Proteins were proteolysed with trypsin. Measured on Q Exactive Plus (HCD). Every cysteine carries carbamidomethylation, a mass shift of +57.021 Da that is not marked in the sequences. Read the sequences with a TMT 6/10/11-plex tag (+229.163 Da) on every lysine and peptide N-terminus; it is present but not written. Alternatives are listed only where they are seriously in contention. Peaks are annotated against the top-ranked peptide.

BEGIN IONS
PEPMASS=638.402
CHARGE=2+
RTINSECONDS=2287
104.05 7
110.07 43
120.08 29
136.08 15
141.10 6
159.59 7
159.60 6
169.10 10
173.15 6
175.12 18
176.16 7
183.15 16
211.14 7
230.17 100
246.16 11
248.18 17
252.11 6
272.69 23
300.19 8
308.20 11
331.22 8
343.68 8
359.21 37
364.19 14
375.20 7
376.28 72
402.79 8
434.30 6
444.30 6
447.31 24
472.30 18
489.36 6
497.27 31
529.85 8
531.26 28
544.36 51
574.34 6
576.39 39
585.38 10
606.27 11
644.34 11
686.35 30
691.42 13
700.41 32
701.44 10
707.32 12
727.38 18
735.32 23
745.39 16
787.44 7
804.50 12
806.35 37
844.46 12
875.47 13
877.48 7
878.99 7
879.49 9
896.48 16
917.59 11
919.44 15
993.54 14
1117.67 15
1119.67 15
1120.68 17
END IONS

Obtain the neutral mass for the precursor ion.
Take the m/z, subtract 1.00728, multiply what remains by 2, and you get 1274.789 Da.

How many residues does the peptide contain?
Residue count: 7.

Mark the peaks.
230.17 (tag ion) | 331.22 (a1+) | 359.21 (b1+) | 376.28 (y1+) | 444.30 (a2+) | 472.30 (b2+) | 489.36 (y2+) | 576.39 (y3+) | 585.38 (b3+) | 691.42 (y4+) | 700.41 (b4+) | 787.44 (b5+) | 804.50 (y5+) | 917.59 (y6+)

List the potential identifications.
EIIDSLK
ID confidence: almost certain
Close rivals: nothing close
Probably co-isolated: DADITVVMGVNHQDYDPAK, charge 4, m/z 637.33; its peaks: 447.31 (y2+) | 531.26 (b3+) | 544.36 (y3+) | 644.34 (b4+) | 745.39 (b5+) | 844.46 (b6+)